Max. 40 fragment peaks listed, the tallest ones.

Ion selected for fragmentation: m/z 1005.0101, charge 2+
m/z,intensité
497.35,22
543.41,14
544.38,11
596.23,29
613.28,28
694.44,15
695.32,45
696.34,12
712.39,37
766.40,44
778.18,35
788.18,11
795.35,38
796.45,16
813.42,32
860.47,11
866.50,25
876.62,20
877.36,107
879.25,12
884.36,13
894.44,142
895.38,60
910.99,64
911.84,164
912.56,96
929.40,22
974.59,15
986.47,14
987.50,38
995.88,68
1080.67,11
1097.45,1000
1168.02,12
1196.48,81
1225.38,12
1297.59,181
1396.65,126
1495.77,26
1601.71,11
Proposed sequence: NVTNAVITVPAYFNDSQR [65%] / NVTNAIVTVPAYFNDSQR [20%]
The peaks leave doubt about the order of one residue pair.
Observed mass: 2008.006 Da
Annotation (best match): 766.40: y6 | 929.40: y7 +Y | 1097.45: y9 +PA | 1196.48: y10 +V | 1297.59: y11 +T | 712.39: b7 | 813.42: b8 +T | 912.56: b9 +V | 1080.67: b11 +PA | 695.32: b7-NH3 | 795.35: b8-H2O | 894.44: b9-H2O | 995.88: precursor-H2O^2+ | 696.34: b7-NH3 13C

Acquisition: Peptides were produced with trypsin as the protease. Fragment masses are of low resolution, good to about 0.5 m/z.